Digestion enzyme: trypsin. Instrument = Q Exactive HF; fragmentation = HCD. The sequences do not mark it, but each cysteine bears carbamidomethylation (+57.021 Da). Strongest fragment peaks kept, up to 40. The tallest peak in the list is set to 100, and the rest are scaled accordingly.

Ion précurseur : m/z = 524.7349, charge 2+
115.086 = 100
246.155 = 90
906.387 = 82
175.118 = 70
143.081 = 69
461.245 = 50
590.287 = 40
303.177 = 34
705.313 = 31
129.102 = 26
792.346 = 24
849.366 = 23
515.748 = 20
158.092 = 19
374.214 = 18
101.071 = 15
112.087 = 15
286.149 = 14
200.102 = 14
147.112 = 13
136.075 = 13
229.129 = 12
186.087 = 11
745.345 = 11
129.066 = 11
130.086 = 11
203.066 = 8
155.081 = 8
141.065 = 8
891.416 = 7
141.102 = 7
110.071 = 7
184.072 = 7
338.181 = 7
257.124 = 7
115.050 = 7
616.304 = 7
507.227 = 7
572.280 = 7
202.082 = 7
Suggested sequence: AAGGSDESAQR
Match probability: 0.99
Modifications: none
Calculated mass: 1047.4581 Da
Intensity explained: 74%
Cleavages seen: 9 of 10
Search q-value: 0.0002
Identified fragments: y1 175.118 | y2 303.177 | y3 374.214 | y4 461.245 | y5 590.287 | y6 705.313 | y7 792.346 | y8 849.366 | y9 906.387 | b2 143.081 | b3 200.102 | b4 257.124 | y1-NH3 158.092 | y2-NH3 286.149 | y5-H2O 572.280 | a2 115.086 | a4 229.129 | int. GG 115.050 | int. AG 129.066 | int. GGS-H2O 184.072 | int. AGG 186.087 | int. GGS 202.082 | int. SD 203.066 | imm(Q) 101.071 | imm(R-NH3) 112.087